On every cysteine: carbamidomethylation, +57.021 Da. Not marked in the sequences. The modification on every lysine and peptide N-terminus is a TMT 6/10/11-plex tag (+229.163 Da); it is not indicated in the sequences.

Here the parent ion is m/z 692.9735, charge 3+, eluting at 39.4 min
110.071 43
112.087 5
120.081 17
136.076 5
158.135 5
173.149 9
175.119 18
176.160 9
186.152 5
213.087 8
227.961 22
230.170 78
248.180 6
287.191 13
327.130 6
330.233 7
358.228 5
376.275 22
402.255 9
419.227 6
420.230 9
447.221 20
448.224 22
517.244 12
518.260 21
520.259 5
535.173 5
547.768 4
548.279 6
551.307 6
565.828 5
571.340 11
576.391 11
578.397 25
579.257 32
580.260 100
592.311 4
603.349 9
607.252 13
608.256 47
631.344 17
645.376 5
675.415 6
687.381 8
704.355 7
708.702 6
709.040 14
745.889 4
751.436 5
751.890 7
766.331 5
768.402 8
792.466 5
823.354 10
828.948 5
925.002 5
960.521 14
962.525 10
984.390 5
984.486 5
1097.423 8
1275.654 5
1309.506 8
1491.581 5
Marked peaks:
- 175.119: y1+
- 766.331: y6+
- 823.354: y7+
- 1097.423: y9+
- 1309.506: y11+
- 358.228: b1+
- 518.260: b2+
- 631.344: b3+
- 768.402: b4+
- 547.768: b7++
- 535.173: y4-NH3+
- 330.233: a1+
- 603.349: a3+
- 327.130: PDN internal
- 110.071: imm. H
- 112.087: imm. R-NH3
- 230.170: whole tag
Peptide call: QCLHPDNCGTLCCGR
Confidence: high
Formula: C78[13C]4H134N27[15N]O27S4; Calculated mass: 2075.8961 Da; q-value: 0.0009; From protein: Protein Wnt-4 (Wnt4, P40589); Taxon: Drosophila melanogaster; Observed mass: 2075.899 Da; Order not fixed by the main ion series: P5-D6, T10-G14

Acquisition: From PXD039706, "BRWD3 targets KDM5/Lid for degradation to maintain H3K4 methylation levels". Species sampled: Drosophila melanogaster. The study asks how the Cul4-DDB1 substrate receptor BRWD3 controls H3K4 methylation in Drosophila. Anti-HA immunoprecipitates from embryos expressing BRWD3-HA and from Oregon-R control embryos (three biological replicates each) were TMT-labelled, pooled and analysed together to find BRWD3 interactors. The sample: material: embryos; time: 18-24 h after egg laying; extract: anti-HA immunoprecipitation; mixed conditions: BRWD3-HA IP and Oregon-R control IP, 3 replicates each. Digest: trypsin. The peptide ions were fragmented by HCD; the mass spectrometer was Orbitrap Fusion.